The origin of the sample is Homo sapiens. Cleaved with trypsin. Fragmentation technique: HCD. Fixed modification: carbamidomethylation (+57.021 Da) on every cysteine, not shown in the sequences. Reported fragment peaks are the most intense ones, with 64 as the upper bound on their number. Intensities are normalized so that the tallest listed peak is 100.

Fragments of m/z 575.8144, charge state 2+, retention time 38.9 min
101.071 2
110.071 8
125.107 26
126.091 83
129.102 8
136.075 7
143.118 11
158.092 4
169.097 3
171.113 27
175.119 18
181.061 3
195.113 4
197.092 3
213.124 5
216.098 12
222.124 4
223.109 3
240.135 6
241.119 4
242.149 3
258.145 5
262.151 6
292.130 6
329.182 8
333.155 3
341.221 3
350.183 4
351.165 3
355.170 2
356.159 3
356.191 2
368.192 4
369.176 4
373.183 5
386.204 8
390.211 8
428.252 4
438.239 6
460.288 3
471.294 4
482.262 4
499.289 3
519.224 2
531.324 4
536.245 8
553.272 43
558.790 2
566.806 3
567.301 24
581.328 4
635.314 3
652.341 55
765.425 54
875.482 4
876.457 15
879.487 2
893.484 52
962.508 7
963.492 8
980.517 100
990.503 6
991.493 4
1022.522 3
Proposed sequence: [+42.0106]-KSQLVYQSR
Probability correct: 99%
Chemical formula: C50H83N15O16 | Explained intensity: 74% | Species: Homo sapiens | Observed mass: 1149.614 Da | Order not shown by the fragments: none
Fragment matches:
* 980.517 = y8
* 652.341 = y5
* 765.425 = y6
* 893.484 = y7
* 553.272 = y4
* 171.113 = b1
* 567.301 = parent-17^2+
* 175.119 = y1
* 876.457 = y7-17
* 216.098 = int. SQ
* 143.118 = a1
* 386.204 = b3
* 329.182 = int. SQL
* 536.245 = y4-17
* 390.211 = y3
* 963.492 = y8-17
* 136.075 = Imm-Y
* 962.508 = y8-18
* 240.135 = b2-18
* 438.239 = y7-18^2+
* 292.130 = int. YQ
* 262.151 = y2
* 373.183 = y3-17
* 258.145 = b2
* 471.294 = a4
* 158.092 = y1-17
* 369.176 = b3-17
* 482.262 = b4-17
* 875.482 = y7-18
* 241.119 = b2-17
* 581.328 = b5-17
* 368.192 = b3-18
* 428.252 = int. SQLV
* 499.289 = b4
* 341.221 = int. QLV
* 635.314 = y5-17
* 566.806 = parent-18^2+
* 242.149 = int. QL
* 101.071 = Imm-Q